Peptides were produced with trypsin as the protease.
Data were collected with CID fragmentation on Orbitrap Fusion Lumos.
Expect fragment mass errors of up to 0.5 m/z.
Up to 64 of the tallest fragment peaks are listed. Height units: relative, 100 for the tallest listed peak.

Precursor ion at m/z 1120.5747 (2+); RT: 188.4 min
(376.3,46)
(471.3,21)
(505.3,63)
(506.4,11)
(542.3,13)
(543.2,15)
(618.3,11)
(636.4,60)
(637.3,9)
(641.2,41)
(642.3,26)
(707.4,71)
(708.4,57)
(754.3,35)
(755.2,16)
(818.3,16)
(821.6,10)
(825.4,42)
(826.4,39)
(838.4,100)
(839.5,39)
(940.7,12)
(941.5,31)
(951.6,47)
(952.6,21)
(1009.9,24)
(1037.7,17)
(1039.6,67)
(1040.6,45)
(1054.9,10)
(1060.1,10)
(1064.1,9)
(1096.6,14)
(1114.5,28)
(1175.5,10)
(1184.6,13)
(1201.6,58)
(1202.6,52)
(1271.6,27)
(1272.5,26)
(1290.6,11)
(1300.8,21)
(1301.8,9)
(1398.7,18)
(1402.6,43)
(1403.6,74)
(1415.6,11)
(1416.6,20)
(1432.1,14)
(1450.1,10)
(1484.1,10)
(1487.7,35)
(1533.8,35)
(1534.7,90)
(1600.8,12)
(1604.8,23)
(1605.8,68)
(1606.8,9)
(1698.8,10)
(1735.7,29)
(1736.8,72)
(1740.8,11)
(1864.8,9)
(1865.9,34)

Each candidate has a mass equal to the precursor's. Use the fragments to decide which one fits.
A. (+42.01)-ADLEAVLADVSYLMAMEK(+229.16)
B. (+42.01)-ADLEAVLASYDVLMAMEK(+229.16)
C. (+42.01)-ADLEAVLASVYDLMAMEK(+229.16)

Answer: A, (+42.01)-ADLEAVLADVSYLMAMEK(+229.16). Match counts for b and y ions: 25 for A, 20 for B and 20 for C.

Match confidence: 0.99
Fragment assignments:
y1: 376.3
b4: 471.3
y2: 505.3
y2 isotope: 506.4
b5: 542.3
y3-H2O: 618.3
y3: 636.4
y3 isotope: 637.3
y4: 707.4
b7: 754.3
b7 isotope: 755.2
b8: 825.4
y5: 838.4
y5 isotope: 839.5
y6: 951.6
y6 isotope: 952.6
b10: 1039.6
b10 isotope: 1040.6
y17^2+: 1064.1
y7-H2O: 1096.6
y7: 1114.5
y8-NH3: 1184.6
y8: 1201.6
y8 isotope: 1202.6
b12-H2O: 1271.6
b12-H2O isotope: 1272.5
y9: 1300.8
y9 isotope: 1301.8
y10-NH3: 1398.7
b13: 1402.6
b14: 1533.8
b15: 1604.8
y13: 1698.8
b16: 1735.7
b17: 1864.8